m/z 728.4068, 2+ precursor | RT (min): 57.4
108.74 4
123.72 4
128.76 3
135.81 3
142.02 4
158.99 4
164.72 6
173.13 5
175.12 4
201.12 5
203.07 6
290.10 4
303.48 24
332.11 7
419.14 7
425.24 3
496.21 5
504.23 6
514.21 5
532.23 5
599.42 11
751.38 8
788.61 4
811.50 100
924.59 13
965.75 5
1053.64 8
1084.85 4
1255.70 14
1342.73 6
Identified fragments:
- 173.13: a2
- 175.12: y1
- 201.12: b2
- 203.07: int SD
- 290.10: int SSD
- 332.11: int SDE
- 419.14: int SSDE
- 425.24: int IPDV
- 504.23: a5
- 514.21: b5-H2O
- 532.23: b5
- 599.42: y5
- 811.50: y7
- 924.59: y8
- 1053.64: y9
- 1255.70: y11
- 1342.73: y12
Possible sequences:
  LSSDEIPDVILVR (99%)
Modifications: none
Molecular formula: C64H110N16O22
Calculated monoisotopic mass: 1454.7981 Da
Explained intensity: 73%
Bond coverage: 7 of 12
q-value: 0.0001
Source protein: 60S ribosomal export protein NMD3 (Nmd3, Q9UB80)
Residues: 405-417
Stretches of unproven order: S3-D4, P7-D8, V9-V12

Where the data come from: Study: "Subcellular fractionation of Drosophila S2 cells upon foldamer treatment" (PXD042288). Taxon: Drosophila melanogaster. The sample: material: cultured cells; medium: Schneider's Drosophila medium; time: 48 h. Protease used: trypsin. Acquired on Q Exactive HF with HCD.